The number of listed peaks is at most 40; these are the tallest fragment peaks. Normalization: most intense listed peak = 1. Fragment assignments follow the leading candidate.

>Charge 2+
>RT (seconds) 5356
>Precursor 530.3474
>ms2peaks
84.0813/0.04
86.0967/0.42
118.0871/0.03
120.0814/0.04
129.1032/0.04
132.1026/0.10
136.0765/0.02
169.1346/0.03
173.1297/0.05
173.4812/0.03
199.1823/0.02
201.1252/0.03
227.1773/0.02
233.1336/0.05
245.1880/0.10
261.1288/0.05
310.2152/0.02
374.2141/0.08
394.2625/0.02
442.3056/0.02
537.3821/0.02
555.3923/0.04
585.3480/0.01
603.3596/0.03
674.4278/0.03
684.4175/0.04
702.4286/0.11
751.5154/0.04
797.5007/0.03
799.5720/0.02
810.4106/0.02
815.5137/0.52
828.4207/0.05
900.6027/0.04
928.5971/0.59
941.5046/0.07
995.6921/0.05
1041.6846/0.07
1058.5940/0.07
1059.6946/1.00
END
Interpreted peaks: y1 = 132.1026 | y2 = 245.1880 | y7 = 799.5720 | b2 = 261.1288 | b3 = 374.2141 | b5 = 603.3596 | b6 = 702.4286 | b7 = 815.5137 | b8 = 928.5971 | y2-H2O = 227.1773 | b3-CH4SO = 310.2152 | b5-H2O = 585.3480 | b6-H2O = 684.4175 | b7-CH4SO = 751.5154 | b7-H2O = 797.5007 | a2 = 233.1336 | a6 = 674.4278 | a8 = 900.6027 | prec = 1059.6946 | int TV-CO = 173.1297 | int TV = 201.1252 | int LKTV = 442.3056 | immonium K-NH3 = 84.0813 | immonium L/I = 86.0967
Shortlist:
1. M[Oxidation]LLKTVLLL	0.99
Monoisotopic mass: 1058.6773 Da; Error: +2.7 ppm; Measured neutral mass: 1058.680 Da; Order taken from the database: M1-L2, K4-T5

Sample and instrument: Sample species: Homo sapiens. Sample conditions: run type: fraction series; strain: SK-N-MC expressing HLA-A*02:01; material: cells; health: Ewing sarcoma; treatment: untreated; extract: HLA class I peptides (bb7.2 immunoprecipitation); fraction: 9. No protease step here; the peptides were measured undigested. The instrument used was Orbitrap Fusion.